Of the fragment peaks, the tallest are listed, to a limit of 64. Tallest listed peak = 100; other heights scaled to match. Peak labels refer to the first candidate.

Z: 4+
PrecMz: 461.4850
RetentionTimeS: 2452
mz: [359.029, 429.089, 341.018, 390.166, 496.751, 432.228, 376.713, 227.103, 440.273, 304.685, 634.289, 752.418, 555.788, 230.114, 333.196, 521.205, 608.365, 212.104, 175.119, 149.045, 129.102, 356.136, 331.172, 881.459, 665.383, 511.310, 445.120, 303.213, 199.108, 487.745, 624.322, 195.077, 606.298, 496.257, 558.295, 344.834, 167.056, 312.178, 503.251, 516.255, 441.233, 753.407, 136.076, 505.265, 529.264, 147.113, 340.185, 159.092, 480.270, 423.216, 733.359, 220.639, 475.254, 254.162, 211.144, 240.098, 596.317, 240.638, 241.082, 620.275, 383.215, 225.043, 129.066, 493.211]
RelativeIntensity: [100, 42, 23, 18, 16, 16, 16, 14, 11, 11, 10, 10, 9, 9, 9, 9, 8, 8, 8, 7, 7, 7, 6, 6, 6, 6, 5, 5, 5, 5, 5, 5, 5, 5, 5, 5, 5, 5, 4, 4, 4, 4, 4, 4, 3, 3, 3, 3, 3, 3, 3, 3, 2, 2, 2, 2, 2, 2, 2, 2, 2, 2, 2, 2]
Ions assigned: 147.113 (y1 +K) | 303.213 (y2 +R) | 440.273 (y3 +H) | 220.639 (y3++) | 511.310 (y4 +A) | 608.365 (y5 +P) | 304.685 (y5++) | 665.383 (y6 +G) | 333.196 (y6++) | 752.418 (y7 +S) | 376.713 (y7++) | 881.459 (y8 +E) | 441.233 (y8++) | 505.265 (y9++ +Q) | 555.788 (y10++ +T) | 211.144 (b2 +LP) | 340.185 (b3 +E) | 503.251 (b4 +Y) | 634.289 (b5 +M) | 733.359 (b6 +V) | 129.102 (y1-H2O) | 432.228 (y8-H2O++) | 496.257 (y9-H2O++) | 496.751 (y9-NH3++) | 596.317 (y11-H2O++) | 475.254 (a4) | 606.298 (a5) | 390.166 (internal PEY) | 521.205 (internal PEYM) | 620.275 (internal PEYMV) | 136.076 (imm. Y)
Sequence: LPEYMVTQESGPAHRK (99%)
Formula: C80H127N23O25S | Precursor error: +0.8 ppm | Cleavages seen: 14 of 15 | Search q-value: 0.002 | Protein: RISC-loading complex subunit TARBP2 (Tarbp2, Q3SWU0) | Protein positions: 174-189 | Species: Rattus norvegicus | Residues whose order the peaks leave open: L1-P2

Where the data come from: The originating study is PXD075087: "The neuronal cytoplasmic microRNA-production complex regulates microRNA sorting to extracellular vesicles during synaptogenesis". Organism(s): Rattus norvegicus. Sample details: material: primary embryonic neurons; time: 7 days in vitro; treatment: TRBP antibody immunoprecipitation. The digesting enzyme was trypsin. Tandem mass spectra were obtained on Q Exactive Plus.